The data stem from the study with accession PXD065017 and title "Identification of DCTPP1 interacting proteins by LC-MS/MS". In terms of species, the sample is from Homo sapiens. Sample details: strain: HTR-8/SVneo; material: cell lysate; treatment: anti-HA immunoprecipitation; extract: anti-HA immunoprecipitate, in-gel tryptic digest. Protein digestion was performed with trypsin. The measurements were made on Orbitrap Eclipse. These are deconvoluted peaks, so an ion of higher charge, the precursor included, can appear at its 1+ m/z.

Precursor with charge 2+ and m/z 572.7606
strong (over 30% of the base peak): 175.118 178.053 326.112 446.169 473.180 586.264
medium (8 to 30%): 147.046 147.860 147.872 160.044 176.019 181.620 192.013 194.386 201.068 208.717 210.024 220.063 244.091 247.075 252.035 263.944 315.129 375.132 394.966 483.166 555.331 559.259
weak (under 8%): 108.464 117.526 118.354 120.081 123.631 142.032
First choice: MDQAIIFC(+47.98)R
Match probability: 0.90
Modifications: trioxidation on C8 | Calculated mass: 1143.5053 Da | Precursor mass error: +1.2 ppm | Explained intensity: 56% | Bonds covered: 7 of 8 | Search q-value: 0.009 | Taxon: Homo sapiens | Order not fixed by the main ion series: M1-D2
Fragment annotation:
imm(F): 120.081
y1: 175.118
internal DQ: 244.091
b2: 247.075
internal DQA: 315.129
y2: 326.112
b3: 375.132
b4: 446.169
y3: 473.180
y4: 586.264